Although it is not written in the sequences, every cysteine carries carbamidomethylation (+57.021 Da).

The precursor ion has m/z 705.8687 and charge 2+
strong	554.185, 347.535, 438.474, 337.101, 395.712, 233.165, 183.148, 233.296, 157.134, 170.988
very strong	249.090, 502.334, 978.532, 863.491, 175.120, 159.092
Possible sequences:
  M[+15.9949]TALDFVDTLIR | 0.90
Modifications: oxidation on M1 | Molecular formula: C62H103N15O20S | Theoretical neutral mass: 1409.7225 Da | Precursor mass error: +0.3 ppm | Share of listed intensity explained: 50% | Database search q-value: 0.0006 | Protein match: Elongation factor 3 (MMYC01_209947, A0A175VSP3)
Explained peaks:
175.12,y1
249.09,b2
502.33,y4
863.49,y7
978.53,y8

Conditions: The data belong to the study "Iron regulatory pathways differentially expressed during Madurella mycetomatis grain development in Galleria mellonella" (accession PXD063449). Source species: Madurella mycetomatis. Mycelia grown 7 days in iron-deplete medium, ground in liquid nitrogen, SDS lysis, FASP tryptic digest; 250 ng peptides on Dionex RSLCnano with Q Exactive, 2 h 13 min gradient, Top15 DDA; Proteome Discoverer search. The sample: strain: MM55; material: mycelia; treatment: iron limitation; time: 7 days; medium: iron-deplete yeast nitrogen base with glucose and glutamine, pH 6.5; extract: SDS lysate, FASP tryptic digest. Digestion was done with trypsin. Instrument = Q Exactive; fragmentation = HCD.